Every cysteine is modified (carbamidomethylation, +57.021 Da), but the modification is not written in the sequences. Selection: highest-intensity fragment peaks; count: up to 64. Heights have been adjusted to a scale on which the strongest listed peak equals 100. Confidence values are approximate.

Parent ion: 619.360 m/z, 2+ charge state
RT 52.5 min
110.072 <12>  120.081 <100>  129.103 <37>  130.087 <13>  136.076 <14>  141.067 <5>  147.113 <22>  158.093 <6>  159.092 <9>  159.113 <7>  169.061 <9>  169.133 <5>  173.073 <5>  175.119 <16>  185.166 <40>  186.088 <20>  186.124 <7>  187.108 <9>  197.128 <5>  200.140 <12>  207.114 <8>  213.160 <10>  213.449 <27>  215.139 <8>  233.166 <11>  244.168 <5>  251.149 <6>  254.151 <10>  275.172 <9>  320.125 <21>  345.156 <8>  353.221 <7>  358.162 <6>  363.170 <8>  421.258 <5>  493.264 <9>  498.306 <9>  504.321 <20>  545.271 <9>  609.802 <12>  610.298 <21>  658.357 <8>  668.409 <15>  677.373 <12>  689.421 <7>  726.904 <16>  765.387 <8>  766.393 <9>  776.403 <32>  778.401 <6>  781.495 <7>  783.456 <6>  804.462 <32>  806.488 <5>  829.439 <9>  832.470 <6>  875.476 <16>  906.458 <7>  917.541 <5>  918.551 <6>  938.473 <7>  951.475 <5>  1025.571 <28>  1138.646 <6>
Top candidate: VLDELGIHLTK
Reliability: 99%
Modifications: none | Theoretical neutral mass: 1236.7078 Da | Protein match: 116 kDa U5 small nuclear ribonucleoprotein component isoform X1 (eftud2, A0AC58IHT3) | Position in protein: 396-406 | Protein's organism: Danio rerio | Precursor neutral mass: 1236.705 Da
Peak identities: 147.113 = y1, 498.306 = y4, 668.409 = y6, 781.495 = y7, 1025.571 = y9, 1138.646 = y10, 213.160 = b2, 129.103 = y1-H2O, 130.087 = y1-NH3, 185.166 = a2, 110.072 = immonium H

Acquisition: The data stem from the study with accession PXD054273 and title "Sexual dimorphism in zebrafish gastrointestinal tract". The sample originates from Danio rerio. The peptides come from proteins digested with trypsin. These are HCD spectra acquired on Q Exactive HF.